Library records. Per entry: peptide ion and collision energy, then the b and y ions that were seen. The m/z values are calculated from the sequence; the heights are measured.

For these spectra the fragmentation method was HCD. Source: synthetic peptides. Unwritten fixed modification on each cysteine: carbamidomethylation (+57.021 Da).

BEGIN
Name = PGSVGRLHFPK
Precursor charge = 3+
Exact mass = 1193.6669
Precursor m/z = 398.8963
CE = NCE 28
#m/z	rel_int	ion
147.113	106	y1
155.081	80	b2
242.114	26	b3
244.166	548	y2
277.656	14	b6^2
334.198	7	b7^2
391.234	80	y3
402.727	440	b8^2
476.262	270	b9^2
477.288	54	y8^2
520.804	200	y9^2
524.788	24	b10^2
528.293	19	y4
549.314	1000	y10^2
554.305	21	b6
641.377	11	y5
667.389	17	b7
804.448	106	b8
951.516	14	b9
END

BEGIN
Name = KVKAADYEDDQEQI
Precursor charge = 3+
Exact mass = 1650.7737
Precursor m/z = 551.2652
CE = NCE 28
#m/z	rel_int	ion
132.102	648	y1
214.155	26	b4^2
228.171	103	b2
260.160	220	y2
307.187	34	b6^2
356.266	64	b3
388.719	57	b7^2
427.303	47	b4
453.240	134	b8^2
498.340	91	b5
510.753	380	b9^2
568.267	984	b10^2
613.367	178	b6
632.289	1000	y5
632.296	1000	b11^2
696.818	687	b12^2
760.847	426	b13^2
776.430	109	b7
905.473	96	b8
1020.500	66	b9
1135.527	120	b10
1263.585	31	b11
1392.628	18	b12
END

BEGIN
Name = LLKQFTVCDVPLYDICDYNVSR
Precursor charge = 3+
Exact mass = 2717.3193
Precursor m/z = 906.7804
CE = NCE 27
#m/z	rel_int	ion
175.119	43	y1
227.175	103	b2
262.151	143	y2
361.219	57	y3
457.195	86	y7^2
475.262	118	y4
483.329	60	b4
495.776	17	b8^2
513.737	51	y8^2
553.289	289	b9^2
602.823	89	b10^2
630.397	78	b5
638.326	217	y5
651.350	33	b11^2
652.782	66	y10^2
707.892	26	b12^2
731.445	67	b6
753.353	254	y6
757.851	1000	y12^2
807.385	34	y13^2
830.513	174	b7
846.937	57	b14^2
913.383	901	y7
990.544	54	b8
1026.467	318	y8
1105.571	233	b9
1141.494	527	y9
1204.639	513	b10
1304.558	486	y10
1414.776	64	b12
1417.642	109	y11
1514.694	592	y12
1577.840	29	b13
1692.867	28	b14
END

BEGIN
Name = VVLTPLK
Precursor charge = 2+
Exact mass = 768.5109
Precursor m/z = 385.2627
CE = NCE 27
#m/z	rel_int	ion
147.113	89	y1
199.144	389	b2
260.197	37	y2
312.228	16	b3
335.729	15	y6^2
357.250	787	y3
458.297	227	y4
571.381	1000	y5
670.450	347	y6
END

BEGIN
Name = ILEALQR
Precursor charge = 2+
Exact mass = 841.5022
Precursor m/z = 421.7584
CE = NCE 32
#m/z	rel_int	ion
175.119	115	y1
227.175	136	b2
303.178	42	y2
356.218	10	b3
365.216	3	y6^2
416.262	65	y3
427.255	4	b4
487.299	332	y4
616.341	1000	y5
729.425	443	y6
END

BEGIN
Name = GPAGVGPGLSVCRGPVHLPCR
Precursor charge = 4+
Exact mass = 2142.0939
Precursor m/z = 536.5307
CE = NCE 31
#m/z	rel_int	ion
155.081	355	b2
175.119	193	y1
216.605	42	y3^2
226.119	231	b3
273.147	39	y4^2
283.140	168	b4
341.676	159	y5^2
382.208	116	b5
432.202	806	y3
468.248	46	y8^2
479.912	111	y12^3
536.613	561	y14^3
545.286	341	y4
546.298	117	y9^2
568.964	1000	y15^3
587.971	533	y16^3
626.314	296	y10^2
663.680	181	y19^3
675.848	175	y11^2
682.345	557	y5
706.388	94	b9
719.364	774	y12^2
775.906	176	y13^2
804.417	195	y14^2
852.943	194	y15^2
881.454	96	y16^2
END

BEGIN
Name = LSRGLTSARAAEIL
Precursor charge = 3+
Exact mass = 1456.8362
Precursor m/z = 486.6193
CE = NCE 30
#m/z	rel_int	ion
132.102	156	y1
201.123	2	b2
245.186	20	y2
314.692	1	b6^2
357.224	4	b3
374.229	1	y3
414.246	2	b4
471.778	8	b9^2
507.296	5	b10^2
516.303	1	y5
527.330	3	b5
542.815	37	b11^2
551.317	2	y11^2
607.336	1000	b12^2
628.378	2	b6
663.878	314	b13^2
672.404	1	y6
672.883	3	y13^2
830.473	3	y8
1213.665	1	b12
END

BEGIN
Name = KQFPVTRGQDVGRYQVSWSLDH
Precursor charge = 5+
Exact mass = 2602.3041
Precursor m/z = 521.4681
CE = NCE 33
#m/z	rel_int	ion
156.077	1000	y1
236.114	10	y4^2
257.161	20	b2
271.104	154	y2
329.153	10	y5^2
384.188	63	y3
404.229	76	b3
471.220	185	y4
486.233	14	y8^2
501.282	28	b4
521.793	85	b9^2
579.307	100	b10^2
587.645	185	b15^3
620.667	40	b16^3
649.678	38	b17^3
657.299	107	y5
668.661	41	y17^3
674.326	16	y11^2
744.331	23	y6
816.934	25	b14^2
END

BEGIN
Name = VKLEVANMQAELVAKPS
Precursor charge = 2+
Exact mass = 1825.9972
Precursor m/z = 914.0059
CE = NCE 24
#m/z	rel_int	ion
203.103	885	y2
228.171	233	b2
331.198	459	y3
341.255	133	b3
402.235	440	y4
470.297	251	b4
501.303	167	y5
569.366	323	b5
607.316	147	b11^2
614.387	81	y6
640.403	282	b6
663.858	340	b12^2
713.392	294	b13^2
743.430	134	y7
748.911	308	b14^2
812.958	1000	b15^2
814.467	157	y8
864.472	172	y16^2
942.525	199	y9
1013.545	123	b9
1073.566	147	y10
1187.609	222	y11
1213.625	268	b11
1258.646	377	y12
1326.709	396	b12
1357.714	248	y13
1425.777	685	b13
1486.757	199	y14
1496.814	528	b14
1599.841	247	y15
1624.909	311	b15
END

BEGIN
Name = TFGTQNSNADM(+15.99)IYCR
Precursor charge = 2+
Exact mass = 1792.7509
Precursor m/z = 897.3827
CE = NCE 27
#m/z	rel_int	ion
175.119	226	y1
249.123	414	b2
306.145	228	b3
335.150	526	y2
407.193	175	b4
498.213	1000	y3
535.251	140	b5
573.239	16	y9^2
611.297	298	y4
630.261	35	y10^2
649.294	104	b6
694.290	195	y11^2
736.326	131	b7
744.814	104	y12^2
758.332	378	y5
773.325	350	y13^2
846.859	181	y14^2
850.369	42	b8
873.359	602	y6
921.406	67	b9
944.396	487	y7
1036.433	61	b10
1058.439	595	y8
1145.471	806	y9
1183.468	40	b11
1259.514	980	y10
1296.552	58	b12
1387.573	315	y11
1488.621	77	y12
1545.642	278	y13
END

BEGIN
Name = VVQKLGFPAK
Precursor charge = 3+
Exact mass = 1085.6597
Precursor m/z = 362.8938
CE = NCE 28
#m/z	rel_int	ion
147.113	347	y1
158.105	52	y3^2
199.144	169	b2
218.150	174	y2
315.203	1000	y3
327.203	38	b3
380.739	115	y7^2
444.769	96	y8^2
462.271	145	y4
494.303	271	y9^2
519.293	574	y5
568.382	7	b5
625.403	31	b6
632.377	765	y6
760.472	609	y7
772.472	12	b7
888.530	49	y8
END

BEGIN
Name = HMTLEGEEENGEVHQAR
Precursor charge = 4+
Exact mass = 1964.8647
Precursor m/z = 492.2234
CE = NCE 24
#m/z	rel_int	ion
175.119	64	y1
246.156	100	y2
256.140	44	y4^2
266.140	51	y7^3
269.107	248	b2
305.675	176	y5^2
306.644	208	b5^2
335.155	39	b6^2
370.154	276	b3
374.215	128	y3
398.707	399	y7^2
452.204	84	y12^3
455.728	782	y8^2
483.238	596	b4
511.274	190	y4
520.249	705	y9^2
584.771	1000	y10^2
610.342	113	y5
612.281	567	b5
649.292	93	y11^2
669.302	643	b6
677.803	756	y12^2
739.385	46	y6
796.406	105	y7
798.345	330	b7
910.449	43	y8
927.388	89	b8
END